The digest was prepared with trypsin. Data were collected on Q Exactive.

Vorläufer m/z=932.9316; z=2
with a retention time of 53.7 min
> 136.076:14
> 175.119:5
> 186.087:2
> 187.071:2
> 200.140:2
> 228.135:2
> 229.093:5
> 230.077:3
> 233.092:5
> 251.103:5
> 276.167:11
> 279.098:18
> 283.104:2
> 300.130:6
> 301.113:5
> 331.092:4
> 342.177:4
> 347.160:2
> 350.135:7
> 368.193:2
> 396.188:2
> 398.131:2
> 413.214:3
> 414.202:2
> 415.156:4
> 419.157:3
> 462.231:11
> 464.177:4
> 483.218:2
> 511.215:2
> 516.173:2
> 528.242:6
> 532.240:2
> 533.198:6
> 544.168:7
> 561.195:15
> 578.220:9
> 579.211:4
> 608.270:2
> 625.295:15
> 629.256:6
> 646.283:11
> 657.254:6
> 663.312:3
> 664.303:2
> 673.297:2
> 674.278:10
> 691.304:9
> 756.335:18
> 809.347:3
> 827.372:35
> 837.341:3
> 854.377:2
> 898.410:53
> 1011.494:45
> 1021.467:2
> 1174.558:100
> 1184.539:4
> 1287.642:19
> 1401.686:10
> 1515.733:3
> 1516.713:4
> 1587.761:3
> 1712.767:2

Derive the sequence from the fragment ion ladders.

Precursor (2+) at m/z 932.9316: neutral mass 1863.849 Da.

y ladder as read from the C-terminus, with water plus a proton (19.018) as the base:
y1 175.119: +156.101 = R
y2 276.167: +101.048 = T
y(n) 462.231: +186.064 = possibly W, or A + D, or E + G (order not shown)
y(n) 625.295: +163.064 = Y
y(n) 756.335: +131.040 = M
y(n) 827.372: +71.037 = A
y(n) 898.410: +71.038 = A
y(n) 1011.494: +113.084 = L/I
y(n) 1174.558: +163.064 = Y
y(n) 1287.642: +113.084 = L/I
y(n) 1401.686: +114.044 = N
y(n) 1515.733: +114.047 = N
How far from the last y ion to MH+? 349.12 = possibly W + Y (order not shown)

Reading the b ions from the N-terminus, with a proton (1.007) as the start:
b2 279.098: +278.091 = possibly D + Y, or F + M, or M + M(+15.99) (order not shown)
b3 350.135: +71.037 = A
b4 464.177: +114.042 = N
b5 578.220: +114.043 = N
b6 691.304: +113.084 = L/I
b7 854.377: +163.073 = Y

These singly charged ions give only part of the sequence: [278.091]ANNLYLAAMY[186.064]TR. Each L may be isoleucine.

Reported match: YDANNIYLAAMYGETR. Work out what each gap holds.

278.091: YD, 278.090 by calculation
186.064: GE, 186.064 by calculation
Peptide mass: 1863.846 Da (calculated).

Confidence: confident
Assignments: y1 = 175.119 | y2 = 276.167 | y4 = 462.231 | y5 = 625.295 | y6 = 756.335 | y7 = 827.372 | y8 = 898.410 | y9 = 1011.494 | y10 = 1174.558 | y11 = 1287.642 | y12 = 1401.686 | y13 = 1515.733 | b2 = 279.098 | b3 = 350.135 | b4 = 464.177 | b5 = 578.220 | b6 = 691.304 | b7 = 854.377 | y5-NH3 = 608.270 | b5-NH3 = 561.195 | b6-H2O = 673.297 | b6-NH3 = 674.278 | b7-NH3 = 837.341 | b9-NH3 = 1021.467 | a2 = 251.103 | a6 = 663.312 | internal AN = 186.087 | internal DA = 187.071 | internal NI-CO = 200.140 | internal NI = 228.135 | internal NN = 229.093 | internal ANN = 300.130 | internal DAN = 301.113 | internal NNI = 342.177 | internal ANNI = 413.214 | internal DANN = 415.156 | immonium Y = 136.076 | y13 iso1 = 1516.713